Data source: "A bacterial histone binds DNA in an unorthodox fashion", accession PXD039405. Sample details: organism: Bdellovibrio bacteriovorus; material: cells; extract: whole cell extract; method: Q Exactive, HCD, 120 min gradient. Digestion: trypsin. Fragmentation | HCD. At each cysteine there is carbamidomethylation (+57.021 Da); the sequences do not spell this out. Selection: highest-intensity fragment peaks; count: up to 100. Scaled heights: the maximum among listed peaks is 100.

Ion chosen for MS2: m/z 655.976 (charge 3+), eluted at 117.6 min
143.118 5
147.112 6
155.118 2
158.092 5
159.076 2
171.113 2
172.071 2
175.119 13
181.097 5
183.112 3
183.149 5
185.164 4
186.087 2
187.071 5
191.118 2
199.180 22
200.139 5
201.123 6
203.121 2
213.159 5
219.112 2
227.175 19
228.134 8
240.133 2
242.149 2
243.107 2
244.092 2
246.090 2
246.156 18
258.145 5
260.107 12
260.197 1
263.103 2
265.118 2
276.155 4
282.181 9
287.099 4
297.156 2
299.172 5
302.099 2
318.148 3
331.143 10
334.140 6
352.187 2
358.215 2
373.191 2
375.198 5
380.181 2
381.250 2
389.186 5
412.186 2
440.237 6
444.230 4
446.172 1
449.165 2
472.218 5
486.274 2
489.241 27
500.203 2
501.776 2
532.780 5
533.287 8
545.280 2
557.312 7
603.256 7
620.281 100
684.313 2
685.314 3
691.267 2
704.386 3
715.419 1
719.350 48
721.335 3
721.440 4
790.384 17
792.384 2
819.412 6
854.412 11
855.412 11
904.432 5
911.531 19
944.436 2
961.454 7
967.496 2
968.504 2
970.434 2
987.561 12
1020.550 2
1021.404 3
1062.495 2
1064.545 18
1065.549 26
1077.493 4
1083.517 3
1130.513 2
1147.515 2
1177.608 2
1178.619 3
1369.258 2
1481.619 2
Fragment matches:
ion	m/z
y1 +R	175.12
y2 +A	246.16
y3 +E	375.20
y4 +N	489.24
y5 +M	620.28
y6 +V	719.35
y7 +A	790.38
y8 +N	904.43
y9 +G	961.45
y11 +AD	1147.52
b2 +II	227.18
b3 +M	358.22
b4 +Q	486.27
b5 +A	557.31
b6 +F	704.39
b7 +D	819.41
b10 +ADG	1062.50
y1-NH3	158.09
y4-NH3	472.22
y5-NH3	603.26
y9-NH3	944.44
a2	199.18
internal AV-CO	143.12
internal DA-CO	159.08
internal AV	171.11
internal GN	172.07
internal NA	186.09
internal DA	187.07
internal AF-CO	191.12
internal AF	219.11
internal GNA	243.11
internal NE	244.09
internal MN	246.09
internal MQ	260.11
internal FD	263.10
internal DGN	287.10
internal DAD	302.10
internal MQA	331.14
internal AFD	334.14
internal IMQ	373.19
internal IMQA	444.23
internal MNEA	446.17
internal FDAD	449.17
Match: IIMQAFDADGNAVMNEAR
Probability: 0.99
Modifications: none; Chemical formula: C82H132N24O28S2; Monoisotopic mass: 1964.9084 Da; Intensity explained: 60%; Protein match: Lipoprotein (B9G79_09185, A0A1Z3N8E2); Order not fixed by the main ion series: A8-D9